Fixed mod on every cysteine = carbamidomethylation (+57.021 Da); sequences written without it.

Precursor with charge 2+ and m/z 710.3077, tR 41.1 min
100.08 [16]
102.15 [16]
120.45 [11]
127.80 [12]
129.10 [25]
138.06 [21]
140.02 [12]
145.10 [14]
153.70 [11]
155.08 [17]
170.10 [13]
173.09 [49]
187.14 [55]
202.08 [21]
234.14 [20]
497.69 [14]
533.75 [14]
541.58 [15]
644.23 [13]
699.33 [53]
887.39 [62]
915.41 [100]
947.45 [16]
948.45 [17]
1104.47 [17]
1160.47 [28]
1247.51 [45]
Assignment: ATSGGMSESSSGFSK
Probability correct: 90%
Calculated monoisotopic mass: 1418.5984 Da
Intensity explained: 53%
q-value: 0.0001
Protein match: Serine/threonine-protein kinase Chk1 (Chek1, O35280)
Position in protein: 278-292
Precursor neutral mass: 1418.601 Da
Assignments: 129.10 is y1-H2O+, 145.10 is a2+, 155.08 is b2-H2O+, 173.09 is b2+, 202.08 is int(SGG), 234.14 is y2+, 699.33 is y7+, 915.41 is y9+, 1160.47 is y12+, 1247.51 is y13+

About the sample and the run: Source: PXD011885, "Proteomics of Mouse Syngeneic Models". The sample originates from Mus musculus. Ten commonly used mouse syngeneic tumor models were characterised by proteomics, alongside genomics and transcriptomics, to compare them with human tumors for immuno-oncology model selection. Cells grown in vitro and tumors grown in immunocompetent strain-matched mice were split into membrane-enriched and soluble fractions. These runs are membrane fractions, one per model. Experimental condition: strain: 4T1; tumor type: breast cancer; extract: membrane-enriched fraction. Enzyme used for proteolysis: trypsin. Mass spectrometer: Q Exactive. Fragmentation method: HCD.